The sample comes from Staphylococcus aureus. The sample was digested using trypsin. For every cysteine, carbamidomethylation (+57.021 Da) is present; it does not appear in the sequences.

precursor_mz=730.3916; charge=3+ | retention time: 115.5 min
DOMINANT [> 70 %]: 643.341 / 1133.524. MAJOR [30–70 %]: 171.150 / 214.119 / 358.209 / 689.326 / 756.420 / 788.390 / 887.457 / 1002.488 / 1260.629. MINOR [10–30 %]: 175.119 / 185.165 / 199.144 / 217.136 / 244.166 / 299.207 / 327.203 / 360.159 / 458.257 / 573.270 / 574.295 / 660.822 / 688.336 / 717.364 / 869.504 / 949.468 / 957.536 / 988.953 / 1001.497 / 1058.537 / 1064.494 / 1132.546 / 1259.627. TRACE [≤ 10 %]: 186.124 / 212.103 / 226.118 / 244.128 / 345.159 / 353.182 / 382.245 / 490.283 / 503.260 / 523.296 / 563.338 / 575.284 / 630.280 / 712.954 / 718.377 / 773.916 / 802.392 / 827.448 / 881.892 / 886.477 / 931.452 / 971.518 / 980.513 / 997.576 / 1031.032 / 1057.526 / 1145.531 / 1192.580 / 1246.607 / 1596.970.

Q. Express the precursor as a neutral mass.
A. Evaluating 3 × (m/z − 1.00728) gives 2188.153 Da.

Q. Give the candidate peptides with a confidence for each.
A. KTLDQDTFDKQLLPSTPNK (confidence 90%)

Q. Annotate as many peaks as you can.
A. y(3) +PNK at 358.209, y(6) +PST at 643.341, y(7) +L at 756.420, y(8) +L at 869.504, y(9) +Q at 997.576, y(10)^2+ +K at 563.338, y(17)^2+ at 980.513, y(18)^2+ +T at 1031.032, b(4) at 458.257, b(7) +QDT at 802.392, b(8) +F at 949.468, b(9) +D at 1064.494, b(10) +K at 1192.580, b(11)^2+ +Q at 660.822, b(12)^2+ +L at 717.364, b(13)^2+ +L at 773.916, y(2)-NH3 at 244.128, y(9)-H2O^2+ at 490.283, y(17)-H2O^2+ at 971.518, b(8)-H2O at 931.452

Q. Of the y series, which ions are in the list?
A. y3, y6, y7, y8, y9, y10, y17 and y18.

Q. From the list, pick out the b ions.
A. b4, b7, b8, b9, b10, b11, b12 and b13.

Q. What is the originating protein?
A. Probable quinol oxidase subunit 2 (qoxA, Q99V36), residues 233 to 251.

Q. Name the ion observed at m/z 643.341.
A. The signal at m/z 643.341 is annotated y(6): the last 6 residues (PSTPNK), charge 1+.